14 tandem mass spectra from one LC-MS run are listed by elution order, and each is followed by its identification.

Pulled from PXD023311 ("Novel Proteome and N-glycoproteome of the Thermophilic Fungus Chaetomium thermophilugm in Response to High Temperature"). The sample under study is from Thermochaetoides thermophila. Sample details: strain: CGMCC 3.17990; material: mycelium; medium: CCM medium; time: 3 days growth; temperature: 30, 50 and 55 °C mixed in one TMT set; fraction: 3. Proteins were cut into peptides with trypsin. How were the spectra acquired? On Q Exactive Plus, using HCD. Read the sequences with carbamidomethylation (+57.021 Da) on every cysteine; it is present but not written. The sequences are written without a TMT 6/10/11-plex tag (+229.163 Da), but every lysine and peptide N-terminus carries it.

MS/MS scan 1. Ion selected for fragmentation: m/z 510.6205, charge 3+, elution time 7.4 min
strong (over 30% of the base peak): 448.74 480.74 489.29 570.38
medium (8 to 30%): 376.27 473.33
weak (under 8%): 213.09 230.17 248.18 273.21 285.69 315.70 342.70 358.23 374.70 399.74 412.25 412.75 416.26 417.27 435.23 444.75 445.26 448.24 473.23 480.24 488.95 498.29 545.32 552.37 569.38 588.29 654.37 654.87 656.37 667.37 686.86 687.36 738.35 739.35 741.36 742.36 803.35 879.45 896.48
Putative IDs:
#1 QSM[Oxidation]RPDPPK | near certain
Modified residues: oxidation on M3
Precursor error: -2.7 ppm
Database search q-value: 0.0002
Annotated peaks:
ion	m/z
y3	570.38
b6++	480.74
prec-CH4SO+++	489.29
y1	376.27
y2	473.33
whole tag	230.17
y3-H2O	552.37
b6-CH4SO	896.48
y3++	285.69
internal PD	213.09
b2	445.26
b1	358.23
a2	417.27
b4++	374.70

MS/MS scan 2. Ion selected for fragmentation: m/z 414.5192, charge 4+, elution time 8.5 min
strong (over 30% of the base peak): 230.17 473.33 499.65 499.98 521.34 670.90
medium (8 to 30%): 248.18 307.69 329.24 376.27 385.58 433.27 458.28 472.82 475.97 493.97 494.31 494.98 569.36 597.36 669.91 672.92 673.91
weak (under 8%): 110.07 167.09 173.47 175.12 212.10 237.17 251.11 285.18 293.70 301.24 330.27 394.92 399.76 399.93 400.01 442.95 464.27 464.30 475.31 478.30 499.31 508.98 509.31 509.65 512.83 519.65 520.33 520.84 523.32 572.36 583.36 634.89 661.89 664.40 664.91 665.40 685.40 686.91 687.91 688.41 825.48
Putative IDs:
#1 VERPNKPK | near certain
Modified residues: only the fixed ones
Precursor error: -1.3 ppm
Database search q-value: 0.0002
Annotated peaks:
ion	m/z
y2	473.33
whole tag	230.17
y5++	521.34
b3-NH3	597.36
y1	376.27
b2	458.28
b3++	307.69
b1	329.24
internal PNK	569.36
y4++	472.82
b6-NH3++	583.36
y2++	237.17
y6+++	399.93
y4-NH3++	464.30
a1	301.24
b5	825.48
y5-NH3++	512.83
y7+++	442.95
b6+++	394.92

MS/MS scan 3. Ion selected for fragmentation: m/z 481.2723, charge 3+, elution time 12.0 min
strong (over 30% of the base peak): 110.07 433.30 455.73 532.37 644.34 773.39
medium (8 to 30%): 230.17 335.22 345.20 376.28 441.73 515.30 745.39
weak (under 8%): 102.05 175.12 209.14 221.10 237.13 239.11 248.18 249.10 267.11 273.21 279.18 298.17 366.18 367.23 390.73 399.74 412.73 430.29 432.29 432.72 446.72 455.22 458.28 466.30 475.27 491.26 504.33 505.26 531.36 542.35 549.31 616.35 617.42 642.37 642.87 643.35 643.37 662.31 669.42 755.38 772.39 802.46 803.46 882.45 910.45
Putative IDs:
#1 DIGEEHVGK | near certain
Modified residues: only the fixed ones
Precursor error: -1.9 ppm
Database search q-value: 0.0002
Annotated peaks:
ion	m/z
y2	433.30
Imm-H	110.07
b5	773.39
y3	532.37
b6++	455.73
b4	644.34
a5	745.39
whole tag	230.17
b3	515.30
y4++	335.22
y1	376.28
b1	345.20
a4	616.35
b2	458.28
internal EH	267.11
internal HV-CO	209.14
internal EH-H2O	249.10
y4	669.42
b6-H2O++	446.72
internal HV	237.13
b6	910.45
Imm-E	102.05
b7++	505.26
a2	430.29
prec-H2O+++	475.27
y5-H2O++	390.73
y8++	549.31
y5++	399.74
b5-H2O	755.38
internal EH-CO	239.11
internal EHV	366.18
a6	882.45

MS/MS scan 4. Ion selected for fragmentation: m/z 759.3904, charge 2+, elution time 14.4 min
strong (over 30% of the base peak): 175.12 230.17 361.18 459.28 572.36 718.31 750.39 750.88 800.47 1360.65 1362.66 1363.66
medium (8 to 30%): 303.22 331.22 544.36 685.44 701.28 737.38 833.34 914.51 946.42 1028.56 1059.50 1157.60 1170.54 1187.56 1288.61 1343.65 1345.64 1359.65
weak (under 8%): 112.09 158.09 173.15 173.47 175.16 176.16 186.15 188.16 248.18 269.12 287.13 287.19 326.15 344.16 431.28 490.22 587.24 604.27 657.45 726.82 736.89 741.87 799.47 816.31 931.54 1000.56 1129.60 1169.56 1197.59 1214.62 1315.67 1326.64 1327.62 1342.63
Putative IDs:
#1 TQLLDNNEGER | near certain
Modified residues: only the fixed ones
Precursor error: -1.4 ppm
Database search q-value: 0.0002
Annotated peaks:
ion	m/z
y6	718.31
b5	800.47
prec-NH3++	750.88
whole tag	230.17
b3	572.36
y1	175.12
y3	361.18
prec-H2O++	750.39
b2	459.28
b1	331.22
b4	685.44
y8	946.42
y9	1059.50
y10	1187.56
y7	833.34
b8	1157.60
b10	1343.65
b6	914.51
y6-NH3	701.28
a1	303.22
b7	1028.56
y10-NH3	1170.54
a3	544.36
y3-NH3	344.16
y1-NH3	158.09
y5-NH3	587.24
a8	1129.60
a2	431.28
y5	604.27
b9	1214.62
y10-H2O	1169.56
y4	490.22
Imm-R-NH3	112.09
y7-NH3	816.31
a10	1315.67
a7	1000.56
b10-NH3	1326.64
b9-NH3	1197.59
y2-NH3	287.13
a4	657.45

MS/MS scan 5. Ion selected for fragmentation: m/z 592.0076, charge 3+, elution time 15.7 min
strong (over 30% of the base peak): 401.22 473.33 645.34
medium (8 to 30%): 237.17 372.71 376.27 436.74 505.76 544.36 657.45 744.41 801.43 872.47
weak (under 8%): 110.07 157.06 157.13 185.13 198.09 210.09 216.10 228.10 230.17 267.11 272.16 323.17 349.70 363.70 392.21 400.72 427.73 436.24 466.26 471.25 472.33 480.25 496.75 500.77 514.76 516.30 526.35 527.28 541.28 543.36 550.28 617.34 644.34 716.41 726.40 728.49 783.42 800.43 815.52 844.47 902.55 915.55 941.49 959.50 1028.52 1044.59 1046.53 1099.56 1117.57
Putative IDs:
#1 ATGGEVGASSALAPK | near certain
Modified residues: only the fixed ones
Precursor error: -1.6 ppm
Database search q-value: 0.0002
Annotated peaks:
ion	m/z
y2	473.33
b5	645.34
y3	544.36
b7	801.43
b6	744.41
y4	657.45
y1	376.27
b8	872.47
y2++	237.17
b11	1117.57
whole tag	230.17
y5	728.49
b10-H2O	1028.52
b9	959.50
internal TGG-H2O	198.09
y6	815.52
b9-H2O	941.49
b10	1046.53
b4	516.30
b11-H2O	1099.56
a5	617.34
y3-H2O	526.35
b7-H2O	783.42
internal AL	185.13
b6-H2O	726.40
y7	902.55
a6	716.41
a8	844.47
internal TGG	216.10
internal SAL	272.16
internal AL-CO	157.13

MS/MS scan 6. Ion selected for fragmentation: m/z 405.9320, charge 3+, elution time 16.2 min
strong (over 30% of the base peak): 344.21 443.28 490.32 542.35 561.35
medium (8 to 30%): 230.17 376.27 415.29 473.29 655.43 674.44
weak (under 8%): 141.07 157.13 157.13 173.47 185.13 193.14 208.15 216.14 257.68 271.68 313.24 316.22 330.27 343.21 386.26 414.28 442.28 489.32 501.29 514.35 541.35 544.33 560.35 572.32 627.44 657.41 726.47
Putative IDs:
#1 NVVLANK | near certain
Modified residues: only the fixed ones
Precursor error: -0.9 ppm
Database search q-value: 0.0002
Annotated peaks:
ion	m/z
b2	443.28
b3	542.35
y2	490.32
y3	561.35
b1	344.21
a2	415.29
whole tag	230.17
y1	376.27
b4	655.43
y4	674.44
y2-NH3	473.29
a3	514.35
y3-NH3	544.33
a1	316.22
internal LA-CO	157.13
y4-NH3	657.41
b5	726.47
a4	627.44
internal LA	185.13

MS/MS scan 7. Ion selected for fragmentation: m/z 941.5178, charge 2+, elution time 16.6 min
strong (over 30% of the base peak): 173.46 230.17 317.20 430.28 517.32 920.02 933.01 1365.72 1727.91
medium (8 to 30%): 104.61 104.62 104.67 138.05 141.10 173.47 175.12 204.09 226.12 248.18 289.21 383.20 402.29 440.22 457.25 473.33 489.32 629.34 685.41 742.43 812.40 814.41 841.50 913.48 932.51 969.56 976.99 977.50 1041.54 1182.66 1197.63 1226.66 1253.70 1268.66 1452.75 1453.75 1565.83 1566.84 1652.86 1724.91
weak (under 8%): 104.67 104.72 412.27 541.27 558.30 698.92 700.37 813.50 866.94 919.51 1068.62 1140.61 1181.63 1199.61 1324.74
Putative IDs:
#1 SLSPAGVQVNAATGPQR | near certain
Modified residues: only the fixed ones
Precursor error: -3.2 ppm
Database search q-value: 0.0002
Annotated peaks:
ion	m/z
y14	1365.72
b3	517.32
prec-NH3++	933.01
whole tag	230.17
b2	430.28
b1	317.20
y15 isotope	1453.75
y15	1452.75
b7	841.50
y12	1197.63
y10	1041.54
prec-H2O++	932.51
b8	969.56
y1	175.12
b6	742.43
a2	402.29
a3	489.32
y4	457.25
b5	685.41
y8	814.41
y9	913.48
y3-NH3	383.20
y4-NH3	440.22
y16	1565.83
a1	289.21
b10	1182.66
y13	1268.66
y6	629.34
internal PQ	226.12
b11	1253.70
b12	1324.74
b2-H2O	412.27
y5	558.30
b9	1068.62
y11	1140.61
a7	813.50
y7	700.37
y5-NH3	541.27

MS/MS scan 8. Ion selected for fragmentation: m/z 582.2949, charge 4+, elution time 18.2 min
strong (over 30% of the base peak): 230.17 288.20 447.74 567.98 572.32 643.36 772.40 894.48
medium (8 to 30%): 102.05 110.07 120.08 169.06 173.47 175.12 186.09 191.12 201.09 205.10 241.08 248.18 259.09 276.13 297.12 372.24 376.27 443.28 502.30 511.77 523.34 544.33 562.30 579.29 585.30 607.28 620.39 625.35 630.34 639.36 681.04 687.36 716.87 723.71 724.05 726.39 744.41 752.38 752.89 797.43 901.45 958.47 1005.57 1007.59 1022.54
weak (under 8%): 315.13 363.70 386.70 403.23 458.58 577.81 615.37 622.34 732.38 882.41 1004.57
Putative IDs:
#1 AAAEAEEGQAFGAPASHVDLR | near certain
Modified residues: only the fixed ones
Precursor error: -2.0 ppm
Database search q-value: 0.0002
Annotated peaks:
ion	m/z
b4	572.32
y8	894.48
b5	643.36
b6	772.40
y2	288.20
y8++	447.74
whole tag	230.17
y10	1022.54
Imm-E	102.05
b3	443.28
y6	726.39
Imm-F	120.08
internal AFG	276.13
internal GQ	186.09
y10++	511.77
y7	797.43
internal PASHVD	607.28
b7	901.45
y11++	585.30
internal EGQ-H2O	297.12
y5	639.36
y1	175.12
b2	372.24
b8	958.47
internal AE	201.09
Imm-H	110.07
a6	744.41
internal FG	205.10
b5-H2O	625.35
internal EE-H2O	241.08
y4	502.30
internal EE	259.09
a4	544.33
internal EGQ	315.13
y6++	363.70
a5	615.37
y3	403.23

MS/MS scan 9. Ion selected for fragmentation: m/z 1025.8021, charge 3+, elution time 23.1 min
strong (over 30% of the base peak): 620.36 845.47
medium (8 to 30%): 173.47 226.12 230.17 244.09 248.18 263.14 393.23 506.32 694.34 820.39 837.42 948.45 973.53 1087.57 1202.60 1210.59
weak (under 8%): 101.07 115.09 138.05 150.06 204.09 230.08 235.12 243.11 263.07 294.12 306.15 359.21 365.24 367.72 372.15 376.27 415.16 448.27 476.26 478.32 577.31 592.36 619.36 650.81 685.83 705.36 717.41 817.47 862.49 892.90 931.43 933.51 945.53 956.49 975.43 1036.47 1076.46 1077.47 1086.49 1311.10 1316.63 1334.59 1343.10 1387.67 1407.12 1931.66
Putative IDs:
#1 YLNPQQNDNAM[Oxidation]DTDPHAGLTQDQIM | near certain
Modified residues: oxidation on M11
Precursor error: -2.2 ppm
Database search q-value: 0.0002
Annotated peaks:
ion	m/z
b3	620.36
b5	845.47
b2	506.32
b6	973.53
y11	1210.59
whole tag	230.17
internal PQ	226.12
b1	393.23
internal QD	244.09
b8	1202.60
b7	1087.57
y2	263.14
a5	817.47
b4	717.41
y1	150.06
a3	592.36
b9	1316.63
internal ND	230.08
internal PH	235.12
a1	365.24
b10	1387.67
internal M[Oxidation]D	263.07
b22-NH3++	1334.59
internal NDNA	415.16
a6	945.53
b22++	1343.10
internal PHAGL	476.26
Imm-Q	101.07
internal PHAGLT	577.31
a2	478.32
internal QN	243.11
b17-NH3++	1077.47
b23++	1407.12
b6-NH3	956.49
internal QDQ	372.15
internal PHA	306.15

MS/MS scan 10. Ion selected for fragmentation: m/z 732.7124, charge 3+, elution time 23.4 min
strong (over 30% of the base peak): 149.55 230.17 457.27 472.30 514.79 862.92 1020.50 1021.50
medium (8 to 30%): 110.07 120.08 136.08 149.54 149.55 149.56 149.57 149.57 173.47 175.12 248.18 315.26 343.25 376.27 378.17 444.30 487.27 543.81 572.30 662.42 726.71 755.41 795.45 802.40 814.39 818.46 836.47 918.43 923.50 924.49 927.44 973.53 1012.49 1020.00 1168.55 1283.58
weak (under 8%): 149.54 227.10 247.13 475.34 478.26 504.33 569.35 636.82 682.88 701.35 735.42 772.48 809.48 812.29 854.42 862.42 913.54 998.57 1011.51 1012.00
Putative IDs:
#1 LEPPEEEDDSFFKR | near certain
Modified residues: only the fixed ones
Precursor error: +0.1 ppm
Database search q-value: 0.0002
Annotated peaks:
ion	m/z
y12++	862.92
y5++	457.27
b2	472.30
whole tag	230.17
y6++	514.79
b1	343.25
y11++	814.39
b9	1283.58
y13-H2O++	918.43
b8	1168.55
y1	175.12
prec-H2O+++	726.71
y7++	572.30
y13++	927.44
Imm-F	120.08
a1	315.26
b5	795.45
b6	924.49
a2	444.30
y3-NH3	662.42
b3	569.35
internal EP	227.10
y9++	701.35
b13++	1011.51
y5	913.54
y4-NH3	809.48
y8++	636.82

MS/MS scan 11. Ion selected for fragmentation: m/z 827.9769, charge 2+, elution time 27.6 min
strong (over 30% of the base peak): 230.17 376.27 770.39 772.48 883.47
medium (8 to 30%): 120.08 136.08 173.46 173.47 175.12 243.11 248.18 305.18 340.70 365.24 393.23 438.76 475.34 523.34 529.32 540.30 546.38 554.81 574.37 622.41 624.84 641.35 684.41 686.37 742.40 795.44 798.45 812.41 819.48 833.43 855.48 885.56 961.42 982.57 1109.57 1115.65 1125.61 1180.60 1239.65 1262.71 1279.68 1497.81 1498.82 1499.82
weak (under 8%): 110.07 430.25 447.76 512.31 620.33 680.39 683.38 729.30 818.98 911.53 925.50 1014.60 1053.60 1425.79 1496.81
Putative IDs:
#1 YFTELPEAVK | near certain
Modified residues: only the fixed ones
Precursor error: +0.5 ppm
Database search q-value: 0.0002
Annotated peaks:
ion	m/z
y5	772.48
whole tag	230.17
b4	770.39
y1	376.27
b5	883.47
b1	393.23
y6	885.56
y3	546.38
b2	540.30
y9	1262.71
y8	1115.65
y2	475.34
a1	365.24
Imm-Y	136.08
b3	641.35
a4	742.40
b7	1109.57
Imm-F	120.08
b9	1279.68
b8	1180.60
a5	855.48
y7	1014.60
a2	512.31
Looks chimeric with: ELHALTVDTGYAALNPIEVAR (3+), giving y1 175.12, b4 680.39, y6 684.41, y7 798.45, y8 911.53, y9 982.57, y10 1053.60

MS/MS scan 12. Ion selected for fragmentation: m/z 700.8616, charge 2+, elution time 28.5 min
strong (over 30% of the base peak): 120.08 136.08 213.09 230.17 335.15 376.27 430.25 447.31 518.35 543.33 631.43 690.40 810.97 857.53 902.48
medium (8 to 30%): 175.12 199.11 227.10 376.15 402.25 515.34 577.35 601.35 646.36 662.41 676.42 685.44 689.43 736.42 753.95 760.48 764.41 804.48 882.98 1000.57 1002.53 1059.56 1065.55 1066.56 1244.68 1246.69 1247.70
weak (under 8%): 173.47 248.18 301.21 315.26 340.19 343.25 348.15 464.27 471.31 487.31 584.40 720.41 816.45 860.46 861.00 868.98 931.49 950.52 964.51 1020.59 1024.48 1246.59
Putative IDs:
#1 FSLVQFDCR | very likely
Modified residues: only the fixed ones
Precursor error: -2.5 ppm
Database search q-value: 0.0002
Annotated peaks:
ion	m/z
whole tag	230.17
y2	335.15
Imm-F	120.08
y1	175.12
b3	577.35
b4	676.42
b5	804.48
b2	464.27
y8	1024.48

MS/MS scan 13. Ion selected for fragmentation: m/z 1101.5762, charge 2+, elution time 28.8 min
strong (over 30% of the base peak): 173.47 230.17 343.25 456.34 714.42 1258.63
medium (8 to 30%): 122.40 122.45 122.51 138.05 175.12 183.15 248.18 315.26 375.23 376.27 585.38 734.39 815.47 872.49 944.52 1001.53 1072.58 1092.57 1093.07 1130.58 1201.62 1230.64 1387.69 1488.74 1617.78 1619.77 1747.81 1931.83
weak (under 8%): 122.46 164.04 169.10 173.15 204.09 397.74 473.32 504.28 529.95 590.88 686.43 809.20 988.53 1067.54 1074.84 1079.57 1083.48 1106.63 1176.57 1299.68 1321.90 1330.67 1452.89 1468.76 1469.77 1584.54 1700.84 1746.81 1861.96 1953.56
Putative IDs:
#1 ILEETGEEQPIMVESLR | near certain
Modified residues: only the fixed ones
Precursor error: -3.4 ppm
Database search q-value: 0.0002
Annotated peaks:
ion	m/z
whole tag	230.17
b1	343.25
b9	1258.63
b4	714.42
b2	456.34
prec-NH3++	1093.07
a1	315.26
y1	175.12
y8	944.52
b7	1001.53
b3	585.38
b5	815.47
y3	375.23
y10	1201.62
prec-H2O++	1092.57
y9	1072.58
b8	1130.58
y13	1488.74
y12	1387.69
b6	872.49
y14	1617.78
y15 isotope	1747.81
y6	734.39
a9	1230.64
y15	1746.81
b11 isotope	1469.77
y4	504.28
y11	1330.67
a4	686.43
b11	1468.76

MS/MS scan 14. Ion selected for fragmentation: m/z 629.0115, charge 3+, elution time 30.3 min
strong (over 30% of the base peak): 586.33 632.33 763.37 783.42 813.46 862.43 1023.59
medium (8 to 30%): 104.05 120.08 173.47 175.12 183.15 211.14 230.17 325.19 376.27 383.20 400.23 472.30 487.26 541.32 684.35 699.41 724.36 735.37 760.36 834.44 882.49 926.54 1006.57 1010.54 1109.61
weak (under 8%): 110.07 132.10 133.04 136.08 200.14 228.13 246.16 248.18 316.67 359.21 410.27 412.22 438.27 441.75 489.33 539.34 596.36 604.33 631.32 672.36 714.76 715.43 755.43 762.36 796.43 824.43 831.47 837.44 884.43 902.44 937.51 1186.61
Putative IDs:
#1 ELCMVPLNIVSPQR | near certain
Modified residues: only the fixed ones
Precursor error: -2.0 ppm
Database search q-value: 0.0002
Annotated peaks:
ion	m/z
y9	1023.59
b4	763.37
b3	632.33
b5	862.43
y5	586.33
y7	813.46
y4	487.26
internal PLN	325.19
internal PL-CO	183.15
y6	699.41
a4	735.37
y8	926.54
Imm-M	104.05
internal PL	211.14
b2	472.30
a5	834.44
whole tag	230.17
y9-NH3	1006.57
y3-NH3	383.20
y1	175.12
y3	400.23
Imm-C(cam)	133.04
internal LN	228.13
internal PLNI	438.27
a3	604.33
internal LN-CO	200.14
b1	359.21
b8	1186.61
y7-NH3	796.43
internal VSPQ	412.22